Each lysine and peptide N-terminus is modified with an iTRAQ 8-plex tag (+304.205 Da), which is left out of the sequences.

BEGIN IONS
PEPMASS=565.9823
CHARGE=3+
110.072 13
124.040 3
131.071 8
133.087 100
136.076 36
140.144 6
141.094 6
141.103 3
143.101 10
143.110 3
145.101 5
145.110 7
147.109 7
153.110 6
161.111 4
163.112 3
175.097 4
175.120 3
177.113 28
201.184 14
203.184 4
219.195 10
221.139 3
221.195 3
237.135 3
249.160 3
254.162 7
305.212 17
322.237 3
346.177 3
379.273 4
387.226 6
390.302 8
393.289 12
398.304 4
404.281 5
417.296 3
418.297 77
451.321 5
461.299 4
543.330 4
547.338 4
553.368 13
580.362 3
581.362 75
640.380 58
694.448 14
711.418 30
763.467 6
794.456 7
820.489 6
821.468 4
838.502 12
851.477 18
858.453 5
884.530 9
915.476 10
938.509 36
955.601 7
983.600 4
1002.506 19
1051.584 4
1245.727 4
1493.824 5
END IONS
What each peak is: Imm-Y (136.076) | int PR (254.162) | cleaved tag (305.212) | y4 (387.226) | a1 (390.302) | b1 (418.297) | y5 (543.330) | a2 (553.368) | b2 (581.362) | y6 (640.380) | b3 (694.448) | y7 (711.418) | b4-H2O (763.467) | y8-CH4SO (794.456) | b5-H2O (820.489) | b5 (838.502) | y9-CH4SO (851.477) | y8 (858.453) | y9 (915.476) | y10-CH4SO (938.509) | y10 (1002.506) | b9-CH4SO (1245.727) | b11 (1493.824)
Potential peptides:
#1 IYISGM[Oxidation]APRPSLA 99%
Mods: oxidation on M6
Molecular formula: C69[13C]7H126N19[15N]O21S
Calculated monoisotopic mass: 1694.9332 Da
Cleavages seen: 10 of 12
Protein's organism: Homo sapiens
Cleavage: one end was not made by the enzyme

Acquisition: The sample was taken from Homo sapiens. Digestion of the proteins employed trypsin. Data acquired on Q Exactive. Fragments with a clear isotope pattern were recalculated as singly charged ions.